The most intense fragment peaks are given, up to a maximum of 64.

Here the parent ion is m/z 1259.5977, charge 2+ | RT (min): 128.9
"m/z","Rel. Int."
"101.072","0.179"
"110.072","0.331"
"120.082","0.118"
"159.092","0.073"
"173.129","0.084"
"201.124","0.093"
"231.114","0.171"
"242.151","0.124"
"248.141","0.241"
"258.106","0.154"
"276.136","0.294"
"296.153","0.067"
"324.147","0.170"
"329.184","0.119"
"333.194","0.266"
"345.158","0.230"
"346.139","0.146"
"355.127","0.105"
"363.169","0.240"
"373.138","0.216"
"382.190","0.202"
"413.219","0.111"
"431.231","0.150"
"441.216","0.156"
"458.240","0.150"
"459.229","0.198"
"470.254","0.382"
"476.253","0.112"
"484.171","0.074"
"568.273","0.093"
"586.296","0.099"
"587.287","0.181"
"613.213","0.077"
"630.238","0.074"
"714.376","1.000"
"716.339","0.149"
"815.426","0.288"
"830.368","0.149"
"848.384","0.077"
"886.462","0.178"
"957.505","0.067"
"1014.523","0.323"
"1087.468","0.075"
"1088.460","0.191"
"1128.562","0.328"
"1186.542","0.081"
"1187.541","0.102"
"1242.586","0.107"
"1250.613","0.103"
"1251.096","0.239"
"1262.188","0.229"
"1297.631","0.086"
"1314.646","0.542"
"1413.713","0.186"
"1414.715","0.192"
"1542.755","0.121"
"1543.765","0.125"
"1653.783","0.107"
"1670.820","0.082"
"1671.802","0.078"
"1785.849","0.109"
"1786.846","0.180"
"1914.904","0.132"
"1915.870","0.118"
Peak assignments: [(333.194, "y2+ +WK"), (470.254, "y3+ +H"), (714.376, "y5+ +PF"), (815.426, "y6+ +T"), (886.462, "y7+ +A"), (957.505, "y8+ +A"), (1014.523, "y9+ +G"), (1128.562, "y10+ +N"), (1314.646, "y11+ +W"), (1413.713, "y12+ +V"), (1542.755, "y13+ +E"), (1670.820, "y14+ +Q"), (1785.849, "y15+ +D"), (1914.904, "y16+ +E"), (276.136, "b2+ +QF"), (363.169, "b3+ +S"), (476.253, "b4+ +L"), (848.384, "b7+ +QED"), (1186.542, "b20++"), (1297.631, "y11-NH3+"), (1653.783, "y14-NH3+"), (345.158, "b3-H2O+"), (346.139, "b3-NH3+"), (458.240, "b4-H2O+"), (459.229, "b4-NH3+"), (587.287, "b5-NH3+"), (830.368, "b7-H2O+"), (1087.468, "b9-H2O+"), (1088.460, "b9-NH3+"), (101.072, "a1+"), (248.141, "a2+"), (1251.096, "p-NH3++"), (173.129, "int SL-CO"), (201.124, "int SL"), (242.151, "int LQ"), (296.153, "int HW-CO"), (324.147, "int HW"), (329.184, "int SLQ"), (355.127, "int QED-H2O"), (373.138, "int QED"), (382.190, "int PFH"), (568.273, "int PFHW"), (110.072, "H immonium"), (120.082, "F immonium"), (159.092, "W immonium"), (1414.715, "y12+ 13C"), (1543.765, "y13+ 13C"), (1786.846, "y15+ 13C")]
Suggested sequence: QFSLQEDQEVWNGAATPFHWK (confidence 0.99)
PTMs: none
Elemental formula: C116H160N30O34
Monoisotopic mass: 2517.1713 Da
Error: +3.8 ppm
Explained intensity: 83%
Backbone bonds with an ion: 18 of 20
Protein: Peroxisomal catalase (CAT1, O13289)
Organism: Candida albicans
Measured neutral mass: 2517.181 Da

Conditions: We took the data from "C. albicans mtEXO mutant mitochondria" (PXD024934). Organism: Candida albicans. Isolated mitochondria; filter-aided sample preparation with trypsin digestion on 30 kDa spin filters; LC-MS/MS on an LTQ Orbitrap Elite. Experimental condition: material: isolated mitochondria; extract: FASP trypsin digest. Digestion of the proteins employed trypsin. Spectra from LTQ Orbitrap Elite, fragmentation method HCD.